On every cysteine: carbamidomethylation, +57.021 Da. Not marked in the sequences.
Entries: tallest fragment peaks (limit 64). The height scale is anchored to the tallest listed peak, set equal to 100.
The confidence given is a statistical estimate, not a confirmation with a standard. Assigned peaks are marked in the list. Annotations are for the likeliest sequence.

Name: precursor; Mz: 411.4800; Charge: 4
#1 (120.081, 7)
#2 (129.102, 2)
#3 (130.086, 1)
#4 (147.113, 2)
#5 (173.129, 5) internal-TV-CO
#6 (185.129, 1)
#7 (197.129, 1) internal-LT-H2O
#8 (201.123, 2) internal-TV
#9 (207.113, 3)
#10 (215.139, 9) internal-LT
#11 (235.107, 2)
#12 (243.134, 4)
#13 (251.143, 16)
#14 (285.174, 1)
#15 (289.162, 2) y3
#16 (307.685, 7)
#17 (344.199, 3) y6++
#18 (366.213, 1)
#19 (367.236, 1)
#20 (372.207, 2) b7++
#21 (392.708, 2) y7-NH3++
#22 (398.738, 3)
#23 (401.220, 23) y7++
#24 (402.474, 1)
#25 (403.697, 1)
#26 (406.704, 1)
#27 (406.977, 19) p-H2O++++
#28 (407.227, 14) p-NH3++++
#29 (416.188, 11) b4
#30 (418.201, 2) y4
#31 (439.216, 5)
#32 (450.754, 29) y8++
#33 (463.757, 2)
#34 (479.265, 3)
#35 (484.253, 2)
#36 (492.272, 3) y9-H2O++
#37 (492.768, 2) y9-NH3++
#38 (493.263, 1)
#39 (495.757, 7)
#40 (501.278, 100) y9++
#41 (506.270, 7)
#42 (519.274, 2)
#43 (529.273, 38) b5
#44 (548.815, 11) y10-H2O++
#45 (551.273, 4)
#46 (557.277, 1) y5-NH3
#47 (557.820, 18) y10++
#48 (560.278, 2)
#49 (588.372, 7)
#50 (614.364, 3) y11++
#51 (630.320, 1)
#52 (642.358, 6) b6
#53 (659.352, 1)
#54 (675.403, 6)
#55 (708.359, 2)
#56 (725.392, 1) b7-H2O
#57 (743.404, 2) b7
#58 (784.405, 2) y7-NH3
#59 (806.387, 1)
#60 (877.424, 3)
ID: SRDGLLTVNLREGGR
Chance of being right: 0.99
Mods: none
Molecular formula: C67H119N25O23
Monoisotopic mass: 1641.8911 Da
Mass error: -0.1 ppm
Share of listed intensity explained: 73%
Observed mass: 1641.891 Da

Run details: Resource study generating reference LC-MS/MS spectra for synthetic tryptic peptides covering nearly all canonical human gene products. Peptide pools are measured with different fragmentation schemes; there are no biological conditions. Sample conditions: run type: standard. Note that fragmentation was by HCD. Material: synthetic peptides.